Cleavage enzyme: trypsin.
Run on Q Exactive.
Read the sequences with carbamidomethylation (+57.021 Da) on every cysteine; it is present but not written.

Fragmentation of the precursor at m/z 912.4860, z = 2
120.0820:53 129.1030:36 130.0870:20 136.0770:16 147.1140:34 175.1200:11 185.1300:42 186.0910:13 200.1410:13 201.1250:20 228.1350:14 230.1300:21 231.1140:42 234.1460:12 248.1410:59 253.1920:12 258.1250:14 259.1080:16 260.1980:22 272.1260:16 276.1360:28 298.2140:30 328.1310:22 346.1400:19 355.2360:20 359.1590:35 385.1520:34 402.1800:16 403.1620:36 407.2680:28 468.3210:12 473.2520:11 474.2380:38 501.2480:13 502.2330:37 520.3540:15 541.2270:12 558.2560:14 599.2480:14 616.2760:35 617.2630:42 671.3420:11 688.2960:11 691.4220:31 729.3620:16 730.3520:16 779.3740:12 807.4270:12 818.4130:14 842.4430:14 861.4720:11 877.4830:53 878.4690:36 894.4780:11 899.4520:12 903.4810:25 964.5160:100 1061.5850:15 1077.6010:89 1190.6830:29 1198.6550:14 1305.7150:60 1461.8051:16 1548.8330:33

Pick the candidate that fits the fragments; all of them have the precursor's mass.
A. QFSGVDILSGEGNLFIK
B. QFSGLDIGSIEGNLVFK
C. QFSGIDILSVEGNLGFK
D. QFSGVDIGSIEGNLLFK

Best fit: A

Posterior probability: 0.99
Peak identities: Imm-F (120.08) | y1-H2O (129.10) | y1-NH3 (130.09) | y1 (147.11) | int(NL-CO) (200.14) | int(LS) (201.13) | int(NL) (228.14) | a2 (248.14) | b2-H2O (258.13) | b2-NH3 (259.11) | y2 (260.20) | int(GVD) (272.13) | b2 (276.14) | b3-NH3 (346.14) | int(SGVD) (359.16) | b4-H2O (402.18) | b4-NH3 (403.16) | y3 (407.27) | b5-H2O (501.25) | b5-NH3 (502.23) | y4 (520.35) | b6-H2O (616.28) | b6-NH3 (617.26) | y6 (691.42) | b7-H2O (729.36) | b7-NH3 (730.35) | b8-H2O (842.44) | y8 (877.48) | prec-H2O 2+ (903.48) | y9 (964.52) | y10 (1077.60) | y11 (1190.68) | y12 (1305.72) | y14 (1461.81) | y15 (1548.83)